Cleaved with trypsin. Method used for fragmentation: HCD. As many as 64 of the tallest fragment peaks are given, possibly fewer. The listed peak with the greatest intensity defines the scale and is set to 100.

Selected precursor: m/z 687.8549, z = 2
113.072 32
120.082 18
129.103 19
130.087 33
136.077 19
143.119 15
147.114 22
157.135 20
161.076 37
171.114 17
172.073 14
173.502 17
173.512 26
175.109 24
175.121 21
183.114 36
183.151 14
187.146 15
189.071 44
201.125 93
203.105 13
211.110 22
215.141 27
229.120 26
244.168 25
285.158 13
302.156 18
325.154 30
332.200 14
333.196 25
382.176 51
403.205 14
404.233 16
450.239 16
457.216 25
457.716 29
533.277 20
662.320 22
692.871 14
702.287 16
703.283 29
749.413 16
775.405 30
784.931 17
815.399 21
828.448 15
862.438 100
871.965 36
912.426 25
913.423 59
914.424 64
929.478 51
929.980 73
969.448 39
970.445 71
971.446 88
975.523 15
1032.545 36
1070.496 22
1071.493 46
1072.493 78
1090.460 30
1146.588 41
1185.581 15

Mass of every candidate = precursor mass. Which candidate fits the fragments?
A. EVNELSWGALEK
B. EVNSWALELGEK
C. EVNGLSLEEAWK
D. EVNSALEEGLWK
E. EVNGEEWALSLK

Option C. The counts of b and y ions that match are 4 for A, 4 for B, 11 for C, 5 for D and 5 for E.

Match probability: 99%
Identified fragments: y7 = 862.438, a2 = 201.125, b4-H2O = 382.176, y10 = 1146.588, y9 = 1032.545, y1-NH3 = 130.087, b3-H2O = 325.154, y6 = 775.405, b2 = 229.120, y2 = 333.196, y1 = 147.114, b2-H2O = 211.110, y5 = 662.320, y4 = 533.277, y1-H2O = 129.103, y3 = 404.233, y8 = 975.523, NGL internal = 285.158